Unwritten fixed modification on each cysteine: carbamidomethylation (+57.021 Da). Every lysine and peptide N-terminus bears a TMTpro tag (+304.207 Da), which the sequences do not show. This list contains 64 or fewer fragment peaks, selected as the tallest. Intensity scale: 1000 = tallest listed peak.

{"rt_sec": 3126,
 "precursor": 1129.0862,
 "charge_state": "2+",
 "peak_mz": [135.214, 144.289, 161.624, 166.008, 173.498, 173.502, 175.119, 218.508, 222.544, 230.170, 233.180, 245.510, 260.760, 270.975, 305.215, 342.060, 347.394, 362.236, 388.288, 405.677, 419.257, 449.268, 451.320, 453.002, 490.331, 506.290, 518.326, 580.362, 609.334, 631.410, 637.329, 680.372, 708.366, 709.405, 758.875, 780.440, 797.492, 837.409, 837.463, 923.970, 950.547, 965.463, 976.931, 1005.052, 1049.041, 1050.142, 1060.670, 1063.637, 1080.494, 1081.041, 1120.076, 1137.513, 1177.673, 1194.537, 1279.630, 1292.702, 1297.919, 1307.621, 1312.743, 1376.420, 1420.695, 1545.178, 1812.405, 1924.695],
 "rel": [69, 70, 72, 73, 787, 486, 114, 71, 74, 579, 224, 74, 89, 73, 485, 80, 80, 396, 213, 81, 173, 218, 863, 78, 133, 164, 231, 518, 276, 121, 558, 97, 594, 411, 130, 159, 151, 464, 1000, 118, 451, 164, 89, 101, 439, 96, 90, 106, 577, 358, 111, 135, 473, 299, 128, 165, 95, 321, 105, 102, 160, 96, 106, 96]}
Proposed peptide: GSGMAEQDGGLIGAEEK
Certainty: 99%
Next best: none
Modified residues: only the fixed ones; Precursor mass error: +1.1 ppm; Intensity explained: 60%; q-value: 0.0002; Taxon: Rattus norvegicus; Neutral mass: 2256.158 Da; Residues whose order the peaks leave open: none
Fragment ions: 305.22 -> whole tag, 362.24 -> b1+, 449.27 -> b2+, 451.32 -> y1+, 506.29 -> b3+, 580.36 -> y2+, 609.33 -> a4+, 637.33 -> b4+, 680.37 -> a5+, 708.37 -> b5+, 709.41 -> y3+, 780.44 -> y4+, 837.41 -> b6+, 837.46 -> y5+, 950.55 -> y6+, 965.46 -> b7+, 1063.64 -> y7+, 1080.49 -> b8+, 1120.08 -> p-H2O++, 1137.51 -> b9+, 1177.67 -> y9+, 1194.54 -> b10+, 1279.63 -> a11+, 1292.70 -> y10+, 1307.62 -> b11+, 1420.70 -> b12+

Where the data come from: Sample from Rattus norvegicus. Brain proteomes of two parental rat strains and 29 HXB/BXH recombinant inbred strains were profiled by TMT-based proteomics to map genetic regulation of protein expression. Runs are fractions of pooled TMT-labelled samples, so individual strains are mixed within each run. The sample: material: whole brain. Cleaved with trypsin. Acquired on Orbitrap Fusion with HCD.